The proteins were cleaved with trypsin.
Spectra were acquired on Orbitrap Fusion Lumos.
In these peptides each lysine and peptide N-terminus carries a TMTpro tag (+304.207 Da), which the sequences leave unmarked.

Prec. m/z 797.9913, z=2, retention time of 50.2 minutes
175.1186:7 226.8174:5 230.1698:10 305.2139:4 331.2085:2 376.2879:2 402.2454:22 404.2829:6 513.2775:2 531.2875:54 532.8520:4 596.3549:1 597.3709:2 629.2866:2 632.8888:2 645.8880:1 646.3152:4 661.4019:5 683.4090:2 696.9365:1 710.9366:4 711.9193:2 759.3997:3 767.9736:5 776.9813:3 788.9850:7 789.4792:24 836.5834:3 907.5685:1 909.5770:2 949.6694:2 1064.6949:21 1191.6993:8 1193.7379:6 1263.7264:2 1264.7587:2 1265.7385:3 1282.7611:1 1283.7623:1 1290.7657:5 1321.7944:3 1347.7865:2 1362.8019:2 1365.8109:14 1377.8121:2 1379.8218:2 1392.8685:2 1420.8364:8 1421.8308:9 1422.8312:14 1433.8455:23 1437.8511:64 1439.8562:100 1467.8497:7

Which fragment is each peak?
175.1186 -> y1, 331.2085 -> y3, 402.2454 -> y4, 531.2875 -> y5, 646.3152 -> y6, 759.3997 -> y7, 1191.6993 -> y8, 596.3549 -> y8++, 404.2829 -> b1, 836.5834 -> b2, 949.6694 -> b3, 1064.6949 -> b4, 532.8520 -> b4++, 1193.7379 -> b5, 597.3709 -> b5++, 632.8888 -> b6++, 1321.7944 -> b7, 661.4019 -> b7++, 710.9366 -> b8++, 513.2775 -> y5-H2O, 629.2866 -> y6-NH3, 376.2879 -> a1, 788.9850 -> p-H2O++, 789.4792 -> p-NH3++, 305.2139 -> intact tag

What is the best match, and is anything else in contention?
VKLDEAGVR
Posterior probability: 99%
Other contenders: -

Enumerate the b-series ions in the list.
b1, b2, b3, b4, b5, b6, b7 and b8.